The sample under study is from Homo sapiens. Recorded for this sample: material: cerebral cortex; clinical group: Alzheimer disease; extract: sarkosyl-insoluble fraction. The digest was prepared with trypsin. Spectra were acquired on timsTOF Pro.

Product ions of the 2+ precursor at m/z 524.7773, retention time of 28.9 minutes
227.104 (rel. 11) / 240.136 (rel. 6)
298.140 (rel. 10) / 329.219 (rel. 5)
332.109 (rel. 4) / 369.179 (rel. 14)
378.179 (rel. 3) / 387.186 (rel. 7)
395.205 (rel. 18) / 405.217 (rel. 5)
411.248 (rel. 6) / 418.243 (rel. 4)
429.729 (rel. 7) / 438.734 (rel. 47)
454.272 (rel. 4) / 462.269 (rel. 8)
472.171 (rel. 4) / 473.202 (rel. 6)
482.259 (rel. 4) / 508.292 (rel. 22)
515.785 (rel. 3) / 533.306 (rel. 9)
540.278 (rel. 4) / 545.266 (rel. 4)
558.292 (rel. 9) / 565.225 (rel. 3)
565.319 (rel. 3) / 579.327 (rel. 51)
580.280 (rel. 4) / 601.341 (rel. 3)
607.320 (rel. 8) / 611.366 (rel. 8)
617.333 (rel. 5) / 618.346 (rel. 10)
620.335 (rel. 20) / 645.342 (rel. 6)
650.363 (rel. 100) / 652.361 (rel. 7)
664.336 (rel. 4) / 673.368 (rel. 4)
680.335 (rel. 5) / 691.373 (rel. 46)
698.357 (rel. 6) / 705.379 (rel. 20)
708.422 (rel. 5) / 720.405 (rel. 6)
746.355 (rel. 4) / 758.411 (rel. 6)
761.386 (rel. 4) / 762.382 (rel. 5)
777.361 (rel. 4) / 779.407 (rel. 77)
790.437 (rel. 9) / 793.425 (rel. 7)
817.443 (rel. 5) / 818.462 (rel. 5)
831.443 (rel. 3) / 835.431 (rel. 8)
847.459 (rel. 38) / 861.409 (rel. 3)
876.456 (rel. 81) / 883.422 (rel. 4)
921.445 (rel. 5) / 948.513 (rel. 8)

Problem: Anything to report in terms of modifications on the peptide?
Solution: None.

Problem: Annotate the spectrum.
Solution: {"int. PE": 227.104, "int. APE": 298.140, "int. APEA": 369.179, "y3-NH3": 378.179, "y3": 395.205, "int. ALYG": 405.217, "y8-H2O 2+": 429.729, "y8 2+": 438.734, "int. PEAAL": 482.259, "y4": 508.292, "y5": 579.327, "y6": 650.363, "y7-NH3": 762.382, "y7": 779.407, "y8": 876.456}

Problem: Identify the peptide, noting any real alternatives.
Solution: TAPEAALYGR (0.99)

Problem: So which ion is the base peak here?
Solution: m/z 650.363 is assigned as y6, that is, the last 6 residues (AALYGR), charge 1+.

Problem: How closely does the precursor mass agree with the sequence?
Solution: Error in ppm: +4.9 (calculated m/z 524.7747).